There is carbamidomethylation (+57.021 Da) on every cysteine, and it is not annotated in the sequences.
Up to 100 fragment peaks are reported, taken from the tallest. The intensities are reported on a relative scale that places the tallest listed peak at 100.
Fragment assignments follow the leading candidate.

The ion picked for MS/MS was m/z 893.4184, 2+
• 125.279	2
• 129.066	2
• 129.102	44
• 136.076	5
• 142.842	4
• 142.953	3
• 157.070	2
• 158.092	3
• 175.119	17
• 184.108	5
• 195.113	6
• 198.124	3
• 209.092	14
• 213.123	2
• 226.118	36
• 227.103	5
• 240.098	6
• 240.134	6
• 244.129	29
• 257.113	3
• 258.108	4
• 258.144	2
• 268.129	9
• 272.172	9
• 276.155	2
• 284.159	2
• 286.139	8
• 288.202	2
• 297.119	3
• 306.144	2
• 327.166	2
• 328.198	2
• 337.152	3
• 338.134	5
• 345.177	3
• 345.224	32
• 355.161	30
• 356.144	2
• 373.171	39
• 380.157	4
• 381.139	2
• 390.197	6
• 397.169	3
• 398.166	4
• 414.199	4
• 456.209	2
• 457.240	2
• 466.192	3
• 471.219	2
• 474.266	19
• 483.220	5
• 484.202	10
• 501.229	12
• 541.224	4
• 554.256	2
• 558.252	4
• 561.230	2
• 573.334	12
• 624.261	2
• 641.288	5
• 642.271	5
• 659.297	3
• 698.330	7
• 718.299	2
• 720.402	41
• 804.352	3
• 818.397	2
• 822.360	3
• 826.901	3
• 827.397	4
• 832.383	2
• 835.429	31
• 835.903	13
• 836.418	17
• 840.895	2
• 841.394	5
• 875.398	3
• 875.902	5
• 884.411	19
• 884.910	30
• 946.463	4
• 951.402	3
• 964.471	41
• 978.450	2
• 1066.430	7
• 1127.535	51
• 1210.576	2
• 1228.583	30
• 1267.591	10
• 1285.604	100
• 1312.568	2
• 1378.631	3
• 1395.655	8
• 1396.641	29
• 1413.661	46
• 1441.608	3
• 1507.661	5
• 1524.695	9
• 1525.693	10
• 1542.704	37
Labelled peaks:
m/z 175.119: y1
m/z 288.202: y2
m/z 345.224: y3
m/z 474.266: y4
m/z 573.334: y5
m/z 720.402: y6
m/z 835.429: y7
m/z 964.471: y8
m/z 1127.535: y9
m/z 1228.583: y10
m/z 1285.604: y11
m/z 1413.661: y12
m/z 1542.704: y13
m/z 835.903: y14++
m/z 244.129: b2
m/z 373.171: b3
m/z 501.229: b4
m/z 558.252: b5
m/z 659.297: b6
m/z 822.360: b7
m/z 951.402: b8
m/z 1066.430: b9
m/z 1312.568: b11
m/z 1441.608: b12
m/z 158.092: y1-NH3
m/z 328.198: y3-NH3
m/z 457.240: y4-NH3
m/z 818.397: y7-NH3
m/z 946.463: y8-H2O
m/z 1210.576: y10-H2O
m/z 1267.591: y11-H2O
m/z 1395.655: y12-H2O
m/z 1396.641: y12-NH3
m/z 698.330: y12-H2O++
m/z 1524.695: y13-H2O
m/z 826.901: y14-H2O++
m/z 827.397: y14-NH3++
m/z 226.118: b2-H2O
m/z 227.103: b2-NH3
m/z 355.161: b3-H2O
m/z 356.144: b3-NH3
m/z 483.220: b4-H2O
m/z 484.202: b4-NH3
m/z 541.224: b5-NH3
m/z 641.288: b6-H2O
m/z 642.271: b6-NH3
m/z 804.352: b7-H2O
m/z 345.177: a3
m/z 884.411: precursor-H2O++
m/z 884.910: precursor-NH3++
m/z 240.098: int(EQ-H2O)
m/z 240.134: int(KE-H2O)
m/z 258.108: int(EQ)
m/z 258.144: int(KE)
m/z 268.129: int(VEG-H2O)
m/z 286.139: int(VEG)
m/z 136.076: Y immonium
m/z 1525.693: y13-H2O iso1
Interpretation: N(deam)KEQGTYEDFVEGLR (confidence 0.99)
Chemical formula: C77H116N20O29 | Intensity explained: 81% | Bonds covered: 14 of 14 | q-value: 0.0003 | From protein: Myosin light chain 4 (MYL4, P12829) | Taxon: Homo sapiens | Order not shown by the fragments: none

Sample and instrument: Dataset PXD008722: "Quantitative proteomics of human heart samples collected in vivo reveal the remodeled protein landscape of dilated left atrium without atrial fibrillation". Sample source (organism): Homo sapiens. Proteolysis was carried out with trypsin. Spectra were acquired by HCD fragmentation; the instrument was Q Exactive.